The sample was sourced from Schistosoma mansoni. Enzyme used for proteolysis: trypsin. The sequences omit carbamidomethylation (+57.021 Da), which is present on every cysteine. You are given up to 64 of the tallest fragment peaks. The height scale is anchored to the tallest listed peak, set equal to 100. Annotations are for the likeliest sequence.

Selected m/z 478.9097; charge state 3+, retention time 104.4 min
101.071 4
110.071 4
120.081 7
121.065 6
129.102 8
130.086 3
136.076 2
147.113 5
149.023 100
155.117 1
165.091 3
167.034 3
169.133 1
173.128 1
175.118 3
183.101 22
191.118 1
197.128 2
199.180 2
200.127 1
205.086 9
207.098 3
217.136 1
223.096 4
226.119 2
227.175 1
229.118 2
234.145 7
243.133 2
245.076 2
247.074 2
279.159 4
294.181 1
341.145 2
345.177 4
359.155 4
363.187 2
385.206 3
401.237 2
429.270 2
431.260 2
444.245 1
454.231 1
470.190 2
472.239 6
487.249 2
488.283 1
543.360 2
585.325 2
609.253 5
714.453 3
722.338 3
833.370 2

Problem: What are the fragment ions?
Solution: [(147.113, "y1"), (234.145, "y2"), (363.187, "y3"), (609.253, "y5"), (722.338, "y6"), (359.155, "b3"), (472.239, "b4"), (585.325, "b5"), (129.102, "y1-H2O"), (130.086, "y1-NH3"), (345.177, "y3-H2O"), (833.370, "y7-NH3"), (226.119, "b2-H2O"), (341.145, "b3-H2O"), (454.231, "b4-H2O"), (444.245, "a4"), (101.071, "imm. Q")]

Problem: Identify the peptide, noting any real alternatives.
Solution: {"DKDLLQLMDESK": 0.99}

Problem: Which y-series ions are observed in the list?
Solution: y1, y2, y3, y5 and y6.

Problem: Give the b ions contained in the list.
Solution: b3, b4 and b5.

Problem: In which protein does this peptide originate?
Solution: Putative syntenin (G4VM57), residues 250 to 261.